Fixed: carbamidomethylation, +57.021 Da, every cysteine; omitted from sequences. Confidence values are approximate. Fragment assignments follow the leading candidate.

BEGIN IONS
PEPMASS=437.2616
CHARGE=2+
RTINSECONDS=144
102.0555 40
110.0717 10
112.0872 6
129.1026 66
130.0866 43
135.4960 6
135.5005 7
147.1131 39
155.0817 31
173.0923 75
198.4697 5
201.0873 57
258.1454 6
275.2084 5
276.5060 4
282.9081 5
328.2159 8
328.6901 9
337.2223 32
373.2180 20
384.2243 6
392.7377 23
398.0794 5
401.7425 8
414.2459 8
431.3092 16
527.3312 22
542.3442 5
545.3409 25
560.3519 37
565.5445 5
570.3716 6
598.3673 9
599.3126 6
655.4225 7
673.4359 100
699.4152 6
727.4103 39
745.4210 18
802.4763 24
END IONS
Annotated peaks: y1 at 147.1131, y2 at 275.2084, y3 at 431.3092, y4 at 560.3519, y5 at 673.4359, y5(2+) at 337.2223, y6 at 802.4763, y6(2+) at 401.7425, b2 at 201.0873, b5 at 599.3126, b6 at 727.4103, y1-H2O at 129.1026, y1-NH3 at 130.0866, y4-H2O at 542.3442, y5-H2O at 655.4225, y5-H2O(2+) at 328.2159, y6-H2O(2+) at 392.7377, a2 at 173.0923, a6 at 699.4152, internal ERK at 414.2459, internal LERK at 527.3312, imm E at 102.0555, imm R-NH3 at 112.0872
Proposed peptides:
- AELERKK - 99%
Chemical formula: C37H68N12O12; Calculated monoisotopic mass: 872.5080 Da; Share of listed intensity explained: 79%; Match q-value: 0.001

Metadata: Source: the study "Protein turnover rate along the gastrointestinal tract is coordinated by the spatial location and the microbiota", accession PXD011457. Origin (species): Mus musculus. Conditions of this sample: treatment: germ-free. The enzyme used for digestion was trypsin. Fragmented using HCD.